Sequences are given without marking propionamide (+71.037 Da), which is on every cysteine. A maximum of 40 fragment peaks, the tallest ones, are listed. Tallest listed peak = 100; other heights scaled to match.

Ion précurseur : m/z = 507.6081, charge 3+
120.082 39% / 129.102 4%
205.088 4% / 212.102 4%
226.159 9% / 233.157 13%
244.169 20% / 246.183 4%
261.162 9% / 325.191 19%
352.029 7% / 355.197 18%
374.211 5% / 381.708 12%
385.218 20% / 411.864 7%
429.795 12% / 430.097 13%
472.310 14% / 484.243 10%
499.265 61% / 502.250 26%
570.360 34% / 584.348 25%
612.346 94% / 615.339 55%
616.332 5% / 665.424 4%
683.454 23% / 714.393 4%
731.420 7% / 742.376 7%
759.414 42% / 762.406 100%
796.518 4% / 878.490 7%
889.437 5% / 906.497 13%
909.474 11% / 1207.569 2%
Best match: RLDNLFFIEEPK
How sure: firm, 99%
Modified residues: none
Calculated mass: 1519.8035 Da
Explained intensity: 72%
Backbone bonds with an ion: 7 of 11
Observed mass: 1519.802 Da
Residues the ladder does not order: R1-D3, P11-K12
Assigned peaks:
- 762.406: y6
- 612.346: b5
- 499.265: b4
- 615.339: y5
- 759.414: b6
- 120.082: imm. F
- 502.250: y4
- 385.218: b3
- 244.169: y2
- 355.197: y3-H2O
- 906.497: b7
- 381.708: y6^2
- 909.474: y7
- 484.243: y4-H2O
- 261.162: int(LF)
- 731.420: a6
- 742.376: b6-NH3
- 878.490: a7
- 129.102: y1-H2O

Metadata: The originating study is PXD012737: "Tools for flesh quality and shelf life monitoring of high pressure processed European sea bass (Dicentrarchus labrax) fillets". Derived from Dicentrarchus labrax. Experimental condition: run type: pooled QC. Proteolysis: trypsin. These spectra were measured on TripleTOF 5600.